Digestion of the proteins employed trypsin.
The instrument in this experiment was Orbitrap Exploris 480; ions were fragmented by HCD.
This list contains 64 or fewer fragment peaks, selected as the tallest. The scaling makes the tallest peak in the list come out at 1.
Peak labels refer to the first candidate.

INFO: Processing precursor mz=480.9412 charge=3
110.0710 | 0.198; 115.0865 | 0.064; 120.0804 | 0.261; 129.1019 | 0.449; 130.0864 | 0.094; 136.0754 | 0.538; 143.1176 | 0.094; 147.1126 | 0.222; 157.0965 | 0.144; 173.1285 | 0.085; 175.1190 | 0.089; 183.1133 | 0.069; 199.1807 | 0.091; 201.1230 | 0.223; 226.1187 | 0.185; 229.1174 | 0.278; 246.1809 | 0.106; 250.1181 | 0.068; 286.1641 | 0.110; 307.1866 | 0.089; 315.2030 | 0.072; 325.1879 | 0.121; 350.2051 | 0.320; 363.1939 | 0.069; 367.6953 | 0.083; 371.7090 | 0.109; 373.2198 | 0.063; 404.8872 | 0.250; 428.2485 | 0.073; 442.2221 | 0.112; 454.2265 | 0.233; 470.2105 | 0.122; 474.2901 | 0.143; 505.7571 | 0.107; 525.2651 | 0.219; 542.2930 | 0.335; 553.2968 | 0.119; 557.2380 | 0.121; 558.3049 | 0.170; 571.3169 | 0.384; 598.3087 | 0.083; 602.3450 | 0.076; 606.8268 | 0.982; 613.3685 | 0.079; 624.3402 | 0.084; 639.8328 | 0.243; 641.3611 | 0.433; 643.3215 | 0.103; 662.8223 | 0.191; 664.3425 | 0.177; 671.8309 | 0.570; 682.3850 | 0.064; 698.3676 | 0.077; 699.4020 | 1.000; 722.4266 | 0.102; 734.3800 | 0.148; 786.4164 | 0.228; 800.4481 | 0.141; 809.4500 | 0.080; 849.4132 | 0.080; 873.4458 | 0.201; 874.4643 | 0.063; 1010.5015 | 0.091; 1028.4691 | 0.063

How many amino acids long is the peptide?
Residues: 13.

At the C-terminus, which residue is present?
Lysine, K.

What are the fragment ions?
y1: 147.1126
y2: 246.1809
y4: 474.2901
y5: 602.3450
y6: 699.4020
y6++: 350.2051
y7: 800.4481
b4: 428.2485
b5: 542.2930
b6: 641.3611
b7++: 371.7090
y1-H2O: 129.1019
y1-NH3: 130.0864
b2-NH3: 183.1133
b5-NH3: 525.2651
b6-NH3: 624.3402
b7-NH3++: 363.1939
a6: 613.3685
int PQV: 325.1879
int PQVE: 454.2265
int PQVEV: 553.2968

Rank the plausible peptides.
KALDNVTPQVEVK
Posterior probability: 99%
Could also be: n/a
Likely also present: LDYPTPTR, 2+, precursor 481.75. Ions: y1 175.1190, b2 229.1174, y3 373.2198, y5 571.3169, y6 734.3800, y7 849.4132